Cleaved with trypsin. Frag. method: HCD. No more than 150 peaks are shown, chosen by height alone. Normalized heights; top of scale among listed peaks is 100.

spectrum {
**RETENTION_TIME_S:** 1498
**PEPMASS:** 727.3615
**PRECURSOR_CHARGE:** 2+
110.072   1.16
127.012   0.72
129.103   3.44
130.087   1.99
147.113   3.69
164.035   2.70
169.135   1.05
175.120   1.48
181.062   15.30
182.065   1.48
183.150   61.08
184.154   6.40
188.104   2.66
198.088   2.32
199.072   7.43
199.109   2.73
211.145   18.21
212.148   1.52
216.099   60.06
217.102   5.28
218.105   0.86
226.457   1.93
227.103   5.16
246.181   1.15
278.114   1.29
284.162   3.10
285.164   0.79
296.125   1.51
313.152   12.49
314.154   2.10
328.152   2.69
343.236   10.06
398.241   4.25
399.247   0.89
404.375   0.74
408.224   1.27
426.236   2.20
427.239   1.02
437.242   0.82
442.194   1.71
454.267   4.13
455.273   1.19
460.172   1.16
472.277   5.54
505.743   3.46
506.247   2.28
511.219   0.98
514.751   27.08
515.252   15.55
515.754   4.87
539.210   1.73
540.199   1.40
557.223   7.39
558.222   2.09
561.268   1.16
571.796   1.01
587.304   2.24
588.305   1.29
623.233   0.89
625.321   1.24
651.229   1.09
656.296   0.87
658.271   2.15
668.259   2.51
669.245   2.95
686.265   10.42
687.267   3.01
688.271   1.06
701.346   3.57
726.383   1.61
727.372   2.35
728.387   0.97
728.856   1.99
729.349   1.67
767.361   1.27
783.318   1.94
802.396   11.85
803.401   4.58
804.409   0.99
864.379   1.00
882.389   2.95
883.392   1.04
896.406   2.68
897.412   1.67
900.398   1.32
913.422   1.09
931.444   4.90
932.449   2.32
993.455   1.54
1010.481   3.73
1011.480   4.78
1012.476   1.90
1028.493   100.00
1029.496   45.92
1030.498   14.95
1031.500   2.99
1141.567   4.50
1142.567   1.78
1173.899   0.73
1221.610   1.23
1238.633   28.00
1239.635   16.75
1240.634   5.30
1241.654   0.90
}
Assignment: SQPIPETNDEPVK
How sure: 99%
Other possibilities: none found
Formula: C62H100N16O24; Error: -0.8 ppm; Bond coverage: 11 of 12; Measured neutral mass: 1452.708 Da; Stretches of unproven order: S1-Q2
Fragment annotation: 129.103 y1-H2O, 130.087 y1-NH3, 147.113 y1, 183.150 PI-CO internal, 184.154 PI-CO internal isotope, 188.104 a2, 198.088 b2-H2O, 199.072 b2-NH3, 199.109 PE-CO internal, 211.145 PI internal, 212.148 PI internal isotope, 216.099 b2, 217.102 b2 isotope, 218.105 b2 2nd isotope, 227.103 PE internal, 246.181 y2, 296.125 b3-NH3, 313.152 b3, 314.154 b3 isotope, 328.152 PET internal, 343.236 y3, 398.241 a4, 399.247 a4 isotope, 408.224 b4-H2O, 426.236 b4, 427.239 b4 isotope, 437.242 PIPE internal, 442.194 PETN internal, 454.267 y4-H2O, 455.273 y4-H2O isotope, 460.172 ETND internal, 472.277 y4, 505.743 y9-H2O(2+), 506.247 y9-H2O(2+) isotope, 514.751 y9(2+), 515.252 y9(2+) isotope, 515.754 y9(2+) 2nd isotope, 557.223 PETND internal, 558.222 PETND internal isotope, 587.304 y5, 588.305 y5 isotope, 686.265 PETNDE internal, 687.267 PETNDE internal isotope, 688.271 PETNDE internal 2nd isotope, 701.346 y6, 802.396 y7, 803.401 y7 isotope, 804.409 y7 2nd isotope, 913.422 y8-H2O, 931.444 y8, 932.449 y8 isotope, 1010.481 y9-H2O, 1028.493 y9, 1029.496 y9 isotope, 1030.498 y9 2nd isotope, 1031.500 y9 3rd isotope, 1141.567 y10, 1142.567 y10 isotope, 1221.610 y11-NH3, 1238.633 y11, 1239.635 y11 isotope, 1240.634 y11 2nd isotope